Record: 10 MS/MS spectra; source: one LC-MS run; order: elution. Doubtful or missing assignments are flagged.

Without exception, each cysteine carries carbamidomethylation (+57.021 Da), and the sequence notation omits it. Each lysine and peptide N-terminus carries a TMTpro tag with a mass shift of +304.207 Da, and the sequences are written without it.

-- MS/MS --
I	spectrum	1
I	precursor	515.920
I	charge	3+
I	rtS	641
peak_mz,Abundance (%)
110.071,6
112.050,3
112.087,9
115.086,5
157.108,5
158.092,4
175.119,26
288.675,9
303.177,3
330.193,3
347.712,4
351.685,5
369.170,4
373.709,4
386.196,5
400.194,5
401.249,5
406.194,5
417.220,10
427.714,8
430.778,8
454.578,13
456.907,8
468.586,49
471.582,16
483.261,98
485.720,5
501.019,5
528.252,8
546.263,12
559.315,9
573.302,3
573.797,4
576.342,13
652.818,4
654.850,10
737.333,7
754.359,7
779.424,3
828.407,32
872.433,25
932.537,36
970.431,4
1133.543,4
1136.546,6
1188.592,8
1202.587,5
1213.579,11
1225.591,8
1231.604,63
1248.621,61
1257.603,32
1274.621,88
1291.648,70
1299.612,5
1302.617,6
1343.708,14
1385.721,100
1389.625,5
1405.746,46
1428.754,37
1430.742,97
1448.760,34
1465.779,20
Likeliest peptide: RDTS[+79.9663]RENQR 65%; alternatively RDT[+79.9663]SRENQR 35%
Too few site-determining ions to place the modification firmly.
Peak annotations under the best match:
112.09 → imm(R-17)
157.11 → y1-18
158.09 → y1-17
175.12 → y1
288.68 → b2(2+)
303.18 → y2
330.19 → b3-18(2+)
351.69 → y5(2+)
373.71 → b4-98(2+)
386.20 → y6-98(2+)
400.19 → y3-17
417.22 → y3
483.26 → precursor-98(3+)
528.25 → y4-18
546.26 → y4
559.32 → b2-17
573.30 → b7-98(2+)
576.34 → b2
872.43 → y7-98

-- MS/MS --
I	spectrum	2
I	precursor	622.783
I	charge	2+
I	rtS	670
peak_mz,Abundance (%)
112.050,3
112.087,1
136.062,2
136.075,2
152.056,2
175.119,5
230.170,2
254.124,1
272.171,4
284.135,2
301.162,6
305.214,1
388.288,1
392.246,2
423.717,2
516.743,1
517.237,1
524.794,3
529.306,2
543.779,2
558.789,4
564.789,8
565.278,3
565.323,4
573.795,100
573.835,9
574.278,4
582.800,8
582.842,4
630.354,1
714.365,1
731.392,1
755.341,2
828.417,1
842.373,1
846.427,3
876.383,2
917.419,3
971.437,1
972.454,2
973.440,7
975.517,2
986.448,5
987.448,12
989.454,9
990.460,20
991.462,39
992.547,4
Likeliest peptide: SHTSEGS[+79.9663]R 98%
Peak annotations:
112.09 → imm(R-17)
175.12 → y1
301.16 → y3-98
305.21 → tag ion
392.25 → b1
423.72 → b5(2+)
517.24 → y5-98
529.31 → b2
573.80 → precursor-98(2+)
630.35 → b3
755.34 → y7-98
828.42 → b5-18
846.43 → b5

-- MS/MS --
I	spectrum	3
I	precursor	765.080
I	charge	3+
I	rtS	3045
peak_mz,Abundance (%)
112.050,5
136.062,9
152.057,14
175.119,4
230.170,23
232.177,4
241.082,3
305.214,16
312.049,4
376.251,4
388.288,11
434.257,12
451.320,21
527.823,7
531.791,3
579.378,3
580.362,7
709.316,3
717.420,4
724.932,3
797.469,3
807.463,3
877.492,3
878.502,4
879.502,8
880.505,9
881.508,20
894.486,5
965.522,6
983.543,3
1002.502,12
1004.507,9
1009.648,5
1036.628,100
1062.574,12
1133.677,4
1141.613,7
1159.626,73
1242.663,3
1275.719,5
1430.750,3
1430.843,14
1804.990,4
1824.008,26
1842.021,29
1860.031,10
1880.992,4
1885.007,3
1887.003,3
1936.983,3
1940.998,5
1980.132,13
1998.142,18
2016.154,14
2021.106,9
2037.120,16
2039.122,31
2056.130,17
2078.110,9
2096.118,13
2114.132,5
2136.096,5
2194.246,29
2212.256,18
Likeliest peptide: ESKT[+79.9663]PPAEGQEK 85%; alternatively ES[+79.9663]KTPPAEGQEK 10%
Too few site-determining ions to place the modification firmly.
Peak annotations under the best match:
305.21 → tag ion
434.26 → b1
451.32 → y1
531.79 → y7(2+)
580.36 → y2
881.51 → y11-98(2+)
894.49 → y5
965.52 → y6
1036.63 → b4-98
1062.57 → y7
1133.68 → b5-98
1141.61 → y8-18
1159.63 → y8
1242.66 → y9-98

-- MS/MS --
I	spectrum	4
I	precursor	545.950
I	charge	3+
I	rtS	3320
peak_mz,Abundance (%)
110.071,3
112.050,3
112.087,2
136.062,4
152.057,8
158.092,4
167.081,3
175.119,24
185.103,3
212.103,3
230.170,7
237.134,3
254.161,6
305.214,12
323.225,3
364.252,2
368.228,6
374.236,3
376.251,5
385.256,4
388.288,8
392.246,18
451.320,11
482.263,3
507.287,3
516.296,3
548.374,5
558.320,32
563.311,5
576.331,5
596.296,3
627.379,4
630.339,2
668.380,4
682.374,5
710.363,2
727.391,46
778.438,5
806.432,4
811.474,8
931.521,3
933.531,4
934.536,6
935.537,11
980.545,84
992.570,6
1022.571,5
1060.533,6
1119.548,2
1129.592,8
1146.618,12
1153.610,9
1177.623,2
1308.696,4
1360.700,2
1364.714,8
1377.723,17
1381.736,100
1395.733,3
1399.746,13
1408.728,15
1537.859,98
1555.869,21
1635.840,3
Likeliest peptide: SPS[+79.9663]PRPNMPIR 99%
Peak annotations:
112.09 → imm(R-17)
158.09 → y1-17
175.12 → y1
305.21 → tag ion
364.25 → a1
368.23 → y3-17
385.26 → y3
392.25 → b1
482.26 → y8-17(2+)
516.30 → y4
558.32 → b3-98
596.30 → PRPNM internal
630.34 → y5
682.37 → b10-98(2+)
710.36 → y6-17
727.39 → y6
811.47 → b5-98
980.55 → y8
1022.57 → b7-98
1146.62 → y10-98
1153.61 → b8-98
1635.84 → precursor

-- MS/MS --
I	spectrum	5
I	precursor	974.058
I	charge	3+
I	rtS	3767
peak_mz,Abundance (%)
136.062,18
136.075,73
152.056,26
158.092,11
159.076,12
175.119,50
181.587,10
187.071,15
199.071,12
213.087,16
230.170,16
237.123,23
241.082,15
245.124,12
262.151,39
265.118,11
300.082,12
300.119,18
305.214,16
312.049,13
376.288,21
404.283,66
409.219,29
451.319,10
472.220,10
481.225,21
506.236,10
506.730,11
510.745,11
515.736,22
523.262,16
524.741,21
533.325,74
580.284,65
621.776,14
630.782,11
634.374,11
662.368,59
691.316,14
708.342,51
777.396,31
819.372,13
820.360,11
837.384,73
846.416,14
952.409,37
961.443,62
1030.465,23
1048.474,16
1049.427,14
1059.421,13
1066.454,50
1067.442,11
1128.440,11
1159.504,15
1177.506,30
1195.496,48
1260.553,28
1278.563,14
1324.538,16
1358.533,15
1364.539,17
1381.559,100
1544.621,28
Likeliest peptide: VEEDS[+79.9663]DSETYGEENDEQGNFSR 99%
Peak annotations:
136.08 → imm(Y)
158.09 → y1-17
159.08 → GE-28 internal
175.12 → y1
187.07 → GE internal
237.12 → TY-28 internal
245.12 → y2-17
262.15 → y2
265.12 → TY internal
305.21 → tag ion
376.29 → a1
404.28 → b1
409.22 → y3
506.24 → y4-17
523.26 → y4
533.33 → b2
580.28 → y5
634.37 → a3
662.37 → b3
691.32 → y6-17
708.34 → y6
777.40 → b4
819.37 → y7-18
820.36 → y7-17
837.38 → y7
846.42 → b5-98
952.41 → y8
961.44 → b6-98
1048.47 → b7-98
1049.43 → y9-17
1059.42 → b6
1066.45 → y9
1128.44 → b7-18
1195.50 → y10
1278.56 → b9-98
1324.54 → y11
1358.53 → b9-18
1364.54 → y12-17
1381.56 → y12
1544.62 → y13

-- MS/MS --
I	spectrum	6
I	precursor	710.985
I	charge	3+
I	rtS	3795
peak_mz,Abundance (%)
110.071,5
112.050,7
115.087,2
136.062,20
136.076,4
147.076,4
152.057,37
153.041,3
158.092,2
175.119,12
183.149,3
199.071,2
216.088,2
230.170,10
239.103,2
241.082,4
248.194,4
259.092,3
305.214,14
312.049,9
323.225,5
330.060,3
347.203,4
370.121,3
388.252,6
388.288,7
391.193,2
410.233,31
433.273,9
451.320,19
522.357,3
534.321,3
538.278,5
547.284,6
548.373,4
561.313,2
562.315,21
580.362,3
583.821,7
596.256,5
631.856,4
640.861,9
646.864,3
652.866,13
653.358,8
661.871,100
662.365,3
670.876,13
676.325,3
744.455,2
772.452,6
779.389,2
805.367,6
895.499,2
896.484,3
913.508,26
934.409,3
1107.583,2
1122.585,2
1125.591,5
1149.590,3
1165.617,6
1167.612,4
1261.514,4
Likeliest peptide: QEPIES[+79.9663]EEEEAEATR 90%
Peak annotations:
158.09 → y1-17
175.12 → y1
305.21 → tag ion
347.20 → y3
433.27 → b1
534.32 → a2
547.28 → y5
562.32 → b2
676.33 → y6
744.46 → a4
772.45 → b4
805.37 → y7
934.41 → y8
1261.51 → y11-98

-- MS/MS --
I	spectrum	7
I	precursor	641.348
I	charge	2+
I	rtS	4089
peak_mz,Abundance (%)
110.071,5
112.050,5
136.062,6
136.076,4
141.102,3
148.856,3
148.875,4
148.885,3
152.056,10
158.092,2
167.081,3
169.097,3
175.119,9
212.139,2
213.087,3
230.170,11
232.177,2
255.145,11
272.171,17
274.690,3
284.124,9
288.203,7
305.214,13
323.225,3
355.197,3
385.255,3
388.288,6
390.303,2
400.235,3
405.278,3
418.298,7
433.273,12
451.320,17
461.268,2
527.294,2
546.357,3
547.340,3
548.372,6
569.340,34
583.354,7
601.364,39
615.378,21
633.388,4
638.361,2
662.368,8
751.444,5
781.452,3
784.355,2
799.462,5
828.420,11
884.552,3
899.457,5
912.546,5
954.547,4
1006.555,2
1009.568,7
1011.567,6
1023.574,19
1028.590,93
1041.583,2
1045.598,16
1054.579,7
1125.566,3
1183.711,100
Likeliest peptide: QIS[+79.9663]PSLPR 95%
Peak annotations:
158.09 → y1-17
175.12 → y1
255.15 → y2-17
272.17 → y2
305.21 → tag ion
385.26 → y3
405.28 → a1
433.27 → b1
546.36 → b2
569.34 → y5
615.38 → b3-98
638.36 → y6-98
751.44 → y7-98
799.46 → b5-98
912.55 → b6-98

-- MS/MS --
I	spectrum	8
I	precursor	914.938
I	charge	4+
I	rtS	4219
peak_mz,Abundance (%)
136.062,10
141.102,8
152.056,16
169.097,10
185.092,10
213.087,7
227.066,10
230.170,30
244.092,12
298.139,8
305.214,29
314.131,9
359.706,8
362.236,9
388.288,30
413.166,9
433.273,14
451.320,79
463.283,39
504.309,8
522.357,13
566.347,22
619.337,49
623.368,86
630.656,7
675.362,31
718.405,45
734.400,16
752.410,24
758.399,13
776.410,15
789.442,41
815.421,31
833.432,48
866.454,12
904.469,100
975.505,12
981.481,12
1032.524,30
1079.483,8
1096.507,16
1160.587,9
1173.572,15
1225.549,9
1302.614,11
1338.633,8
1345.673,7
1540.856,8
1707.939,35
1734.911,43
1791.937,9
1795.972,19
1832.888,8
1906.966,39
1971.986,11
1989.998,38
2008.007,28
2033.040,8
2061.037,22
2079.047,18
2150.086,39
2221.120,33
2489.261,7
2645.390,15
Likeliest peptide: GTPDTGAAS[+79.9663]EEKGDTAAALEDDNEGDK 98%
Peak annotations:
185.09 → PD-28 internal
213.09 → PD internal
244.09 → NE internal
305.21 → tag ion
362.24 → b1
451.32 → y1
463.28 → b2
566.35 → y2
623.37 → y3
675.36 → b4
734.40 → y4-18
752.41 → y4
758.40 → b5-18
776.41 → b5
815.42 → b6-18
833.43 → b6
866.45 → y5
904.47 → b7
975.51 → b8
981.48 → y6
1079.48 → y7-17
1096.51 → y7
1173.57 → b10-98
1225.55 → y8
1302.61 → b11-98
1338.63 → y9
1734.91 → b12-98
1791.94 → b13-98
1832.89 → b12
1906.97 → b14-98
2008.01 → b15-98
2079.05 → b16-98
2150.09 → b17-98
2221.12 → b18-98

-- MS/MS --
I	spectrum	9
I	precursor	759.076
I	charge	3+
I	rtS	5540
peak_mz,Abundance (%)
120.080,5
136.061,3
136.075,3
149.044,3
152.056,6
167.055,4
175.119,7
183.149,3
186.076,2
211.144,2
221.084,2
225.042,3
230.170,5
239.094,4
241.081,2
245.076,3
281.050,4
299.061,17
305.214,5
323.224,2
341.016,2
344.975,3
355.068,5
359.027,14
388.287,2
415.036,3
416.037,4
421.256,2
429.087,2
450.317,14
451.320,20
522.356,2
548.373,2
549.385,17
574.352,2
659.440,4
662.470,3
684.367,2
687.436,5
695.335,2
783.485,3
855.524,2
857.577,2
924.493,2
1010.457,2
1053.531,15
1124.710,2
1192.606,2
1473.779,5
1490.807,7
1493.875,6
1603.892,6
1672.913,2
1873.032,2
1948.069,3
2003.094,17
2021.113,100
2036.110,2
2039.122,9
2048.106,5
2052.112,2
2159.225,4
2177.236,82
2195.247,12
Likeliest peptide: SLS[+79.9663]LPALRPSGAGPPVSER 55%; alternatively S[+79.9663]LSLPALRPSGAGPPVSER 30%
Too few site-determining ions to place the modification firmly.
Peak annotations under the best match:
175.12 → y1
305.21 → tag ion
574.35 → b3-98
684.37 → y6
687.44 → b4-98
855.52 → b6-98
1053.53 → y11
1124.71 → b8-98
1192.61 → y12-17
1473.78 → y15-17
1490.81 → y15
1493.88 → b13-98
1603.89 → y16
1672.91 → y17-98

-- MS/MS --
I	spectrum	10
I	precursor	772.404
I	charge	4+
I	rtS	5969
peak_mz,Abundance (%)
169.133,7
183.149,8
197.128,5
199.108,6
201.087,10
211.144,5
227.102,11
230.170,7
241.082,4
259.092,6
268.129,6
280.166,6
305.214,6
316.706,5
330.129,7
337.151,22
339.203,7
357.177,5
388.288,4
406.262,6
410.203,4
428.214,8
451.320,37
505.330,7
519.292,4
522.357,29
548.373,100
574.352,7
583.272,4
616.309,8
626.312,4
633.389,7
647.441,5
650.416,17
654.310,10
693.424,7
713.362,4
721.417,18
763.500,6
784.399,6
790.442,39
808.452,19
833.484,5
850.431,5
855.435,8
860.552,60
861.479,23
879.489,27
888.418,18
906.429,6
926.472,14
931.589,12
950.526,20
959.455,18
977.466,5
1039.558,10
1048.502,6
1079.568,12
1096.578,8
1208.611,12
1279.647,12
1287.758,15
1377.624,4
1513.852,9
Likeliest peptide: TVS[+79.9663]FSAAEEAPVPEPSTAAPLQAK 99%
Peak annotations:
169.13 → PV-28 internal
183.15 → PL-28 internal
197.13 → PV internal
199.11 → PE-28 internal
201.09 → AE internal
211.14 → PL internal
227.10 → PE internal
241.08 → EE-18 internal
259.09 → EE internal
305.21 → tag ion
330.13 → AEE internal
339.20 → PLQ internal
357.18 → PSTA internal
406.26 → b1
428.21 → PSTAA internal
451.32 → y1
505.33 → b2
522.36 → y2
574.35 → b3-98
583.27 → PEPSTA internal
633.39 → y3-17
650.42 → y3
721.42 → b4-98
763.50 → y4
808.45 → b5-98
860.55 → y5
879.49 → b6-98
888.42 → b5-18
906.43 → b5
931.59 → y6
950.53 → b7-98
959.46 → b6-18
977.47 → b6
1048.50 → b7
1079.57 → b8-98
1208.61 → b9-98
1279.65 → b10-98
1287.76 → y10
1377.62 → b10
1513.85 → y12

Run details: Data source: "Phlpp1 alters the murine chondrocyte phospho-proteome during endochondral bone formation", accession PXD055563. The biological source of the sample is Mus musculus. Peptides were generated by digestion with trypsin. Acquired on Orbitrap Fusion Lumos.